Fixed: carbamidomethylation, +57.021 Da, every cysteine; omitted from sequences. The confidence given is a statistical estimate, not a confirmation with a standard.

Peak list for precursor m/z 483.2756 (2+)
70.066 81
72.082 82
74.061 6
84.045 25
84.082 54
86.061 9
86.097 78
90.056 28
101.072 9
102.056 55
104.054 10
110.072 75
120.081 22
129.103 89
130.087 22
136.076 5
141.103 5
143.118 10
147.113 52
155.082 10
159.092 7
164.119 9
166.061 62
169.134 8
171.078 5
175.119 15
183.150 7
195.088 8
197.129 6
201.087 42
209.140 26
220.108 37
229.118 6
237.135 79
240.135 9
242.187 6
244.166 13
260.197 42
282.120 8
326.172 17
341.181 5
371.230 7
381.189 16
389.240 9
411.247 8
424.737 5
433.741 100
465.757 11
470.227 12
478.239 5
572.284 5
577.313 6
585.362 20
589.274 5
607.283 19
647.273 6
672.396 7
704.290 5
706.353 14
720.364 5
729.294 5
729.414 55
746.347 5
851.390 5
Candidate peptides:
1. VHGSPVELK: near certain, 99%
Chemical formula: C43H72N12O13
Calculated mass: 964.5342 Da
Precursor error: +2.6 ppm
Measured neutral mass: 964.537 Da
Stretches of unproven order: none
Assignments:
70.066: immonium P
72.082: immonium V
84.045: immonium E-H2O
84.082: immonium K-NH3
86.097: immonium L/I
102.056: immonium E
110.072: immonium H
129.103: y1-H2O+
130.087: y1-NH3+
147.113: y1+
169.134: internal PV-CO
195.088: internal HG
197.129: internal PV
209.140: a2+
229.118: internal VE
237.135: b2+
242.187: y2-H2O+
260.197: y2+
282.120: internal HGS
326.172: internal PVE
341.181: internal GSPV
371.230: y3-H2O+
381.189: b4+
389.240: y3+
424.737: y8-H2O++
433.741: y8++
478.239: b5+
577.313: b6+
585.362: y5+
672.396: y6+
706.353: b7+
729.414: y7+

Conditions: Oven-cooked meat, solvent rinses, ammonium bicarbonate extraction, SDC in-solution trypsin digestion with DTT/IAA, ZipTip C18 desalting; nano-UHPLC C18 35-min gradient, Q Exactive Plus positive mode Top10 DDA. The sample: extract: ammonium bicarbonate protein extract, tryptic digest. The protease here was trypsin. Fragmented by HCD.